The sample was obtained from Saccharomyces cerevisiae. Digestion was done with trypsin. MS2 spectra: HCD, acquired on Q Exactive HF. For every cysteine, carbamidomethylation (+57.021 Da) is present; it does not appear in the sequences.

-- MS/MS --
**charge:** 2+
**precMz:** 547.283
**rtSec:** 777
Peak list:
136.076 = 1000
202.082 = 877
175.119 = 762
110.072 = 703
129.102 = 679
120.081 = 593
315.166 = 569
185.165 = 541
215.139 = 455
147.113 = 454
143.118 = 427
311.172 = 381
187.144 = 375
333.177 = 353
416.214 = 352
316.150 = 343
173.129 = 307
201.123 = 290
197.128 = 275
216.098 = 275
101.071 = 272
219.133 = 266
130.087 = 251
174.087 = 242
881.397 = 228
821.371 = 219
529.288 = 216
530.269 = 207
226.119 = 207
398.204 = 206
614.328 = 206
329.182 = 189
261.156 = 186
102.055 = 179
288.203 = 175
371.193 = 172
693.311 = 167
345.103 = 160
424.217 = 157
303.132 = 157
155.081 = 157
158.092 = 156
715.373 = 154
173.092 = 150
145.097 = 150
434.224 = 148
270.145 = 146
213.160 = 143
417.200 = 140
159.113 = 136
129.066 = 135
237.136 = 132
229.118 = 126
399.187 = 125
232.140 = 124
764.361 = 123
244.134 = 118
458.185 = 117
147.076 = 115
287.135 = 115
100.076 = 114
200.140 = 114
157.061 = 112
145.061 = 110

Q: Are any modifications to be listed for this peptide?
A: Nope.

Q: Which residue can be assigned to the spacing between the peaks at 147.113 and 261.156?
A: Measured gap 114.043 versus residue mass 114.043: a match to asparagine (N).

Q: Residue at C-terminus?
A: Residue: lysine (K).

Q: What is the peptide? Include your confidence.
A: IVDDNLYNK
Match confidence: very likely, 90%

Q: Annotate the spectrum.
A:
  129.102 y1-H2O
  130.087 y1-NH3
  136.076 imm(Y)
  147.113 y1
  185.165 a2
  213.160 b2
  261.156 y2
  424.217 y3
  881.397 y7

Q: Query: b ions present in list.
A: b2.

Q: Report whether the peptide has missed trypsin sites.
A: No site was missed.